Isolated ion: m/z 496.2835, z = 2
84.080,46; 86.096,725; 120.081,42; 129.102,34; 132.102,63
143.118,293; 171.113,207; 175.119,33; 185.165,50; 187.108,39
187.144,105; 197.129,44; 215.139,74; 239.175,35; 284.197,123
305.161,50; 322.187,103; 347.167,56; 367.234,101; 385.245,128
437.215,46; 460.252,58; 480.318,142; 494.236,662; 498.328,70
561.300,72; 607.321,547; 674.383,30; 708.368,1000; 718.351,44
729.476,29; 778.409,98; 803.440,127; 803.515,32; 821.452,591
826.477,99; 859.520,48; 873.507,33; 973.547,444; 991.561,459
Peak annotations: 322.187 is y2 +RF, 437.215 is y3 +D, 494.236 is y4 +G, 607.321 is y5 +I, 708.368 is y6 +T, 821.452 is y7 +L, 171.113 is b2 +GL, 284.197 is b3 +L, 385.245 is b4 +T, 498.328 is b5 +I, 826.477 is b8 +GDR, 305.161 is y2-NH3, 803.440 is y7-H2O, 367.234 is b4-H2O, 480.318 is b5-H2O, 143.118 is a2, 991.561 is p, 187.144 is int. LT-CO, 197.129 is int. LT-H2O, 215.139 is int. LT, 86.096 is immonium L/I, 120.081 is immonium F
Match: GLLTIGDRF (99%)
Modified residues: none | Formula: C45H74N12O13 | Precursor mass error: +2.6 ppm | Explained intensity: 82% | Bonds covered: 7 of 8 | Organism: Homo sapiens | Order not shown by the fragments: G1-L2

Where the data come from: Sampled organism(s): Homo sapiens. Recorded for this sample: run type: fraction series; strain: SK-N-MC expressing HLA-A*02:01; material: cells; health: Ewing sarcoma; treatment: untreated; extract: HLA class I peptides (bb7.2 immunoprecipitation); fraction: 9. No protease digestion was performed before the peptides were measured. Data acquired on Orbitrap Fusion.